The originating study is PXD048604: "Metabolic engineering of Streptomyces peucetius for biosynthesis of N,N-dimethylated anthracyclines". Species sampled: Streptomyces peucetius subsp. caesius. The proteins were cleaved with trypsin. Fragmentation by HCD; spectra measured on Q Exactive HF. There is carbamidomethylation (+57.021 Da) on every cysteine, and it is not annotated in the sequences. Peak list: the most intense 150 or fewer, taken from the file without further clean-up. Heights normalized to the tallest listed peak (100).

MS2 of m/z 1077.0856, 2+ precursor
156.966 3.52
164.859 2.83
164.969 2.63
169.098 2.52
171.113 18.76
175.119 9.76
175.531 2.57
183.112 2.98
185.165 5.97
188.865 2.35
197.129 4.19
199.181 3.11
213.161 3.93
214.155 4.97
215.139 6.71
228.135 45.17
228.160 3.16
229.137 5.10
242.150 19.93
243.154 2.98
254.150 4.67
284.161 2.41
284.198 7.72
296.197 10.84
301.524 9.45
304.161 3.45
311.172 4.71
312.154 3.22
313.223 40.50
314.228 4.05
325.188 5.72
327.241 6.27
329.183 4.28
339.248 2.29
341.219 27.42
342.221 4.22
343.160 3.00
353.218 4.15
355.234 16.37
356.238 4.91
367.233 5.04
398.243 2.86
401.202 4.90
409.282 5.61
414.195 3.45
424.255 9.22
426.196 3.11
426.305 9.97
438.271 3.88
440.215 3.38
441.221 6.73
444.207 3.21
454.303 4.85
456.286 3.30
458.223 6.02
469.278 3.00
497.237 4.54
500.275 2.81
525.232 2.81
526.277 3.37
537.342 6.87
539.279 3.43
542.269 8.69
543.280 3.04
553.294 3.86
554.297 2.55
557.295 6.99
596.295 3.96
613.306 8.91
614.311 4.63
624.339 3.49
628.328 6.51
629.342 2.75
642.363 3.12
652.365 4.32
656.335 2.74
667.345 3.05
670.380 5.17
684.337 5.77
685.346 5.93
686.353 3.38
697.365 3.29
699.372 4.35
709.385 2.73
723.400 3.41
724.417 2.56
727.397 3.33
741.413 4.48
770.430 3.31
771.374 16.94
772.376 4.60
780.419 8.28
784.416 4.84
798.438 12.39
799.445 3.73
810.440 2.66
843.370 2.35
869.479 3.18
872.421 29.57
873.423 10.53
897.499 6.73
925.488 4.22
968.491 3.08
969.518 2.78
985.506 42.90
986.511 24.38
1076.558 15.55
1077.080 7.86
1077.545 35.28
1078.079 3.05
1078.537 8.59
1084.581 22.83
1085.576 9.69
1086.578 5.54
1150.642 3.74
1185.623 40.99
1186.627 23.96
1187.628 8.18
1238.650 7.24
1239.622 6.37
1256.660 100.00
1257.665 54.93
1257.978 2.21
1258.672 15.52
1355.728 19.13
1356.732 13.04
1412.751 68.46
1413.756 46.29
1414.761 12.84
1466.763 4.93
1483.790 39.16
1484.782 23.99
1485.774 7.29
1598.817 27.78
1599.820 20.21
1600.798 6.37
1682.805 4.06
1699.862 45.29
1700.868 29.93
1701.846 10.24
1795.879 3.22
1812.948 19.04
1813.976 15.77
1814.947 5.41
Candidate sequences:
- VAGILTDAGVATVITSAATHER	0.99
Modified residues: none; Theoretical neutral mass: 2152.1488 Da; Error: +3.6 ppm; Backbone bonds with an ion: 20 of 21; Stretches of unproven order: V1-A2
Marked peaks: b2 at 171.113, y1 at 175.119, int. VI-CO at 185.165, int. LT-H2O at 197.129, int. VI at 213.161, int. LT at 215.139, b3 at 228.135, b3 isotope at 229.137, int. AGI at 242.150, int. AGI isotope at 243.154, int. GIL at 284.198, y2 at 304.161, a4 at 313.223, a4 isotope at 314.228, int. GVAT at 329.183, b4 at 341.219, b4 isotope at 342.221, int. DAGV at 343.160, int. AGIL at 355.234, int. AGIL isotope at 356.238, int. LTDA at 401.202, a5 at 426.305, y3 at 441.221, b5 at 454.303, b6-H2O at 537.342, y4 at 542.269, y5 at 613.306, y5 isotope at 614.311, b7-H2O at 652.365, b7 at 670.380, y6 at 684.337, b8-H2O at 723.400, b8 at 741.413, y7 at 771.374, y7 isotope at 772.376, b9-H2O at 780.419, b9 at 798.438, b9 isotope at 799.445, y8 at 872.421, y8 isotope at 873.423, b10 at 897.499, y9 at 985.506, y9 isotope at 986.511, prec 2+ at 1077.080, y10 at 1084.581, y10 isotope at 1085.576, y10 2nd isotope at 1086.578, b13-H2O at 1150.642, y11 at 1185.623, y11 isotope at 1186.627, y11 2nd isotope at 1187.628, y12-H2O at 1238.650, y12 at 1256.660, y12 isotope at 1257.665, y12 2nd isotope at 1258.672, y13 at 1355.728, y13 isotope at 1356.732, y14 at 1412.751, y14 isotope at 1413.756, y14 2nd isotope at 1414.761, y15-NH3 at 1466.763, y15 at 1483.790, y15 isotope at 1484.782, y15 2nd isotope at 1485.774, y16 at 1598.817, y16 isotope at 1599.820, y17 at 1699.862, y17 isotope at 1700.868, y18 at 1812.948